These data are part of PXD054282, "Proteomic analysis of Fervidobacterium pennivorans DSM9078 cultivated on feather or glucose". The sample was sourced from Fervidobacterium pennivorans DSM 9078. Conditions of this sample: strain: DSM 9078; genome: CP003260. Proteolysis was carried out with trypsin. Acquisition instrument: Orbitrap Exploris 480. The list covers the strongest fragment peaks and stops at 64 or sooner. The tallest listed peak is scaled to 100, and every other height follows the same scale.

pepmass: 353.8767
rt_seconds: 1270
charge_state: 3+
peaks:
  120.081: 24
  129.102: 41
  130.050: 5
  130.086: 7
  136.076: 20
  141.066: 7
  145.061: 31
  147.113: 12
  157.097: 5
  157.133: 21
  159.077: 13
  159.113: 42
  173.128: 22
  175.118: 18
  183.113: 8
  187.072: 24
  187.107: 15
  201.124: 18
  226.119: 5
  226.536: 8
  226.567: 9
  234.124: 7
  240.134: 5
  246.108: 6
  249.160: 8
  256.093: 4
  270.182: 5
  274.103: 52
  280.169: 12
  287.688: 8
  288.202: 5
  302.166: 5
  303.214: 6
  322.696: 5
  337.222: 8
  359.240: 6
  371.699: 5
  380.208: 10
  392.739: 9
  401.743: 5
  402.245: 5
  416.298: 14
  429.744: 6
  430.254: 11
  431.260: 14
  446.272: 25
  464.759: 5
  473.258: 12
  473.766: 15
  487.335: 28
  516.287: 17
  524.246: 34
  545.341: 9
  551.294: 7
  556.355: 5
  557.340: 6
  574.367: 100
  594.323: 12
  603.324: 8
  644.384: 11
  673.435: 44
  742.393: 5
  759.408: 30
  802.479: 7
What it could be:
* LSGEVSAIRK: near certain
Mods: none
Molecular formula: C45H82N14O15
Calculated monoisotopic mass: 1058.6084 Da
Error: -0.1 ppm
Bonds covered: 9 of 9
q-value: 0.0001
From protein: tRNA modification GTPase MnmE (mnmE, H9U9Y2)
Residues: 214-223
Protein's organism: Fervidobacterium pennivorans
Neutral mass: 1058.608 Da
Residues the ladder does not order: none
Labelled peaks:
129.102 → y1-18
130.086 → y1-17
147.113 → y1
173.128 → a2
183.113 → b2-18
201.124 → b2
240.134 → b3-18
256.093 → SGE-18 internal
274.103 → SGE internal
287.688 → y5(2+)
303.214 → y2
337.222 → y6(2+)
392.739 → y7-18(2+)
401.743 → y7(2+)
416.298 → y3
430.254 → y8(2+)
473.766 → y9(2+)
487.335 → y4
556.355 → y5-18
557.340 → y5-17
574.367 → y5
673.435 → y6
802.479 → y7